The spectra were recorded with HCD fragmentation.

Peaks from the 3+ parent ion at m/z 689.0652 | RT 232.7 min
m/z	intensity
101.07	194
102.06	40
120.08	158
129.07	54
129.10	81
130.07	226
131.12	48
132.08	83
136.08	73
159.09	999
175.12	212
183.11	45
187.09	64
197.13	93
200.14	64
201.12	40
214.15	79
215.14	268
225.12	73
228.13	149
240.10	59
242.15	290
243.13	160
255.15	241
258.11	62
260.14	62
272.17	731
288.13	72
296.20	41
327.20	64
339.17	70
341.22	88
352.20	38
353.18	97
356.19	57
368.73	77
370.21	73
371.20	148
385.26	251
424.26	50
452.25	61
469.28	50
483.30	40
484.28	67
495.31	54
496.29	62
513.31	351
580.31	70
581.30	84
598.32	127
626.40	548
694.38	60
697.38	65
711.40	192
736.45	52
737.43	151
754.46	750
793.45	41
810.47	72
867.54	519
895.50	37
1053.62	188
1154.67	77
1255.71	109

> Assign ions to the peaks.
* 101.07 = imm Q
* 102.06 = imm E
* 159.09 = imm W
* 175.12 = y1
* 183.11 = VT-H2O internal
* 200.14 = LN-CO internal
* 201.12 = VT internal
* 214.15 = QL-CO internal
* 215.14 = a2
* 225.12 = b2-H2O
* 228.13 = LN internal
* 240.10 = EQ-H2O internal
* 242.15 = QL internal
* 243.13 = b2
* 255.15 = y2-NH3
* 258.11 = EQ internal
* 260.14 = TW-CO internal
* 272.17 = y2
* 288.13 = TW internal
* 327.20 = NLV internal
* 341.22 = LNL internal
* 353.18 = b3-H2O
* 356.19 = QLN internal
* 370.21 = QLQ internal
* 371.20 = b3
* 385.26 = y3
* 469.28 = QLNL internal
* 483.30 = LQLQ internal
* 484.28 = b4
* 495.31 = y4-H2O
* 496.29 = y4-NH3
* 513.31 = y4
* 580.31 = b5-H2O
* 581.30 = b5-NH3
* 598.32 = b5
* 626.40 = y5
* 694.38 = b6-NH3
* 711.40 = b6
* 737.43 = y6-NH3
* 754.46 = y6
* 793.45 = b7-NH3
* 810.47 = b7
* 867.54 = y7
* 1053.62 = y8
* 1154.67 = y9
* 1255.71 = y10

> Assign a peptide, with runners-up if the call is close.
IEQLNLVTTWLQLQIPR [firm, 99%]

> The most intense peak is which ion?
At m/z 159.09 the ion is imm W, which denotes the immonium ion of tryptophan.

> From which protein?
Proteasome activator complex subunit 1 (PSME1, Q06323), residues 125 to 141.

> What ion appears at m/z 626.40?
The m/z 626.40 peak is y5, meaning the last 5 residues (LQIPR), charge 1+.